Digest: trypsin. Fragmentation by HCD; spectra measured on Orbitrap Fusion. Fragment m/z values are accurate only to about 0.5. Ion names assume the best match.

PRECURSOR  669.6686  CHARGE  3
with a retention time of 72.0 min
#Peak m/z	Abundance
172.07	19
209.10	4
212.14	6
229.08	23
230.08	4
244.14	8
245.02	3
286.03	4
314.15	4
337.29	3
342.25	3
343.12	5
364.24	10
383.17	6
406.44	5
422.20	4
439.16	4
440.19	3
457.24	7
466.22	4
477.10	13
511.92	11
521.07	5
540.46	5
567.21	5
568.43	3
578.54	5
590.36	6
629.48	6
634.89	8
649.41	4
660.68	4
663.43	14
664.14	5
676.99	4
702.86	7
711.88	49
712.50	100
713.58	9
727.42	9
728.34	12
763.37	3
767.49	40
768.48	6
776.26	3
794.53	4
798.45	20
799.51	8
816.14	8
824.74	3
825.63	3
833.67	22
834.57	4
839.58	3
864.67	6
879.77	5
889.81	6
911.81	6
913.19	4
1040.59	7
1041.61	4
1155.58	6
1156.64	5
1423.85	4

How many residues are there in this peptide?
Residues: 20.

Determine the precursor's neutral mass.
The m/z less the proton mass (1.00728), all multiplied by 3, is 2005.984 Da.

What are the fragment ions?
{"b2": 172.07, "b3-17": 212.14, "b3": 229.08, "b4": 342.25, "y7(2+)": 364.24, "b5-18": 439.16, "b5": 457.24, "y5": 477.10, "y10-18(2+) or y15-18(3+)": 511.92, "b6-18": 567.21, "y11(2+)": 578.54, "y6": 590.36, "y12(2+)": 634.89, "y13(2+)": 663.43, "y14(2+)": 711.88, "y7": 727.42, "y8": 798.45, "y8 iso1": 799.51, "y16(2+)": 833.67, "y10": 1040.59, "y10 iso1": 1041.61, "y11": 1155.58, "y11 iso1": 1156.64}

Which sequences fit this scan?
1. NGGLDQPGLDEIAHLASSGR - secure

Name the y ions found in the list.
y5, y6, y7, y8, y10, y11, y12, y13, y14 and y16.

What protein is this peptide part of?
Helicase (KEC54_25305, A0AAX3WGI2), residues 705 to 724; the same sequence is also encoded elsewhere (other genes: 1).